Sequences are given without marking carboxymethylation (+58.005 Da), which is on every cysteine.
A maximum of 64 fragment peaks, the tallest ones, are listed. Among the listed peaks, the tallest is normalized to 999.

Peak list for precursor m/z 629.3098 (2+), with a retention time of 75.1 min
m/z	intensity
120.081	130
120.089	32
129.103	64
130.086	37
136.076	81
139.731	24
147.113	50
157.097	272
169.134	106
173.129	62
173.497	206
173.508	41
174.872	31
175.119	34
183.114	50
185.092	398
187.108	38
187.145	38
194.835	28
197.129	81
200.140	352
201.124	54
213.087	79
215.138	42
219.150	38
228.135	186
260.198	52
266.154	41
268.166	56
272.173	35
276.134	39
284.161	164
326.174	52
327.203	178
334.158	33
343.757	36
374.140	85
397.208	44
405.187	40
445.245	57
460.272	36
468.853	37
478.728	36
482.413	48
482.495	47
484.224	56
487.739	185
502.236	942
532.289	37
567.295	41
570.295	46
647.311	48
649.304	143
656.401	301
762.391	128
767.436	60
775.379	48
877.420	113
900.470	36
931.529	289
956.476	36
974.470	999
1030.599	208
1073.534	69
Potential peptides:
#1 SPVPDLFPPCK (secure)
Formula: C58H88N12O17S; Share of listed intensity explained: 57%; Order not fixed by the main ion series: S1-P2, P9-C10
Interpreted peaks:
147.113  y1
405.187  y3
502.236  y4
649.304  y5
762.391  y6
877.420  y7
974.470  y8
487.739  y8²⁺
1073.534  y9
185.092  b2
284.161  b3
129.103  y1-H2O
130.086  y1-NH3
484.224  y4-H2O
478.728  y8-H2O²⁺
266.154  b3-H2O
157.097  a2
169.134  internal PV-CO
197.129  internal PV
213.087  internal PD
326.174  internal PDL
570.295  internal PDLFP
120.081  F immonium

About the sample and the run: Source species: Sus scrofa. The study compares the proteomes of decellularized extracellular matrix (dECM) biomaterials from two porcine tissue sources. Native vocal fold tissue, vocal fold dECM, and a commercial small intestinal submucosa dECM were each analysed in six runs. Conditions of this sample: material: vocal fold; treatment: decellularized. Digestion: trypsin. Acquired on Orbitrap Fusion.